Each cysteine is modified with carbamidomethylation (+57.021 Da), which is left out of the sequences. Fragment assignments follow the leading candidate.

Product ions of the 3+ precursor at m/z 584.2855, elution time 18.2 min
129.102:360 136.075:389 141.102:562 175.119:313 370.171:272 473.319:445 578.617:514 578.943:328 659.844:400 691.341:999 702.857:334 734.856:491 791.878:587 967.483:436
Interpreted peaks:
  136.075 imm(Y)
  141.102 a2
  175.119 y1
  370.171 b4
  473.319 y4
  691.341 y12(2+)
  702.857 y13-CH4SO(2+)
  734.856 y13(2+)
  791.878 y14(2+)
  967.483 y8
Best hit: APNSPGM[Oxidation]LDESYGLKR
P(correct): 90%
Modifications: oxidation on M7; Calculated mass: 1749.8356 Da; Intensity explained: 75%; Bond coverage: 6 of 15; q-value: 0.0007; Precursor neutral mass: 1749.835 Da; Residues the ladder does not order: A1-P2, P5-L8, D9-Y12, G13-K15

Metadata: Metaproteomic analysis of biological traces recovered from historical garments to identify proteins from humans, microbes and other organisms. Thirteen textile samples were analysed. Conditions of this sample: material: biological traces on historical clothing; extract: SDS-PAGE single band, trypsin digest. The proteins underwent trypsin digestion. The instrument used was Orbitrap Astral.